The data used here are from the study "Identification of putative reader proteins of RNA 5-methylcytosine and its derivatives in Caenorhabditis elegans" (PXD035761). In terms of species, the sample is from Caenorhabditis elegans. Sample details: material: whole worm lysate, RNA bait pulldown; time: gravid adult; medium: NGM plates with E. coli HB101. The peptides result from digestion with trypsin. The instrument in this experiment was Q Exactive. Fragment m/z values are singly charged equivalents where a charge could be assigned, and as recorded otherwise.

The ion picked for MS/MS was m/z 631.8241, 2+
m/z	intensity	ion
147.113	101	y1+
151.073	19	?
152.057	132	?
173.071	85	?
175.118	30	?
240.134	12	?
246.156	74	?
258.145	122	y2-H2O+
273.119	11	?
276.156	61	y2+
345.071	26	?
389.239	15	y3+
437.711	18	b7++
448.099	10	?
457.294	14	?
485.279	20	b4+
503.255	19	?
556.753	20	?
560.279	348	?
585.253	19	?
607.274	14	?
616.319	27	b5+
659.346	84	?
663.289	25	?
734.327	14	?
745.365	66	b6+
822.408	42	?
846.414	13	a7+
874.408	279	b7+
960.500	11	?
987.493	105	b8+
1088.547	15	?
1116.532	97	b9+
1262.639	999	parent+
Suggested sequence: RSQIMEEIEK - very strong
PTMs: none | Molecular formula: C52H91N15O19S | Monoisotopic mass: 1261.6336 Da | Intensity explained: 65% | Cleavages seen: 6 of 9 | Source protein: DNA-directed RNA polymerase subunit (rpoa-1, G5ED21) | Residues: 1358-1367 | Measured neutral mass: 1261.634 Da | Order taken from the database: R1-I4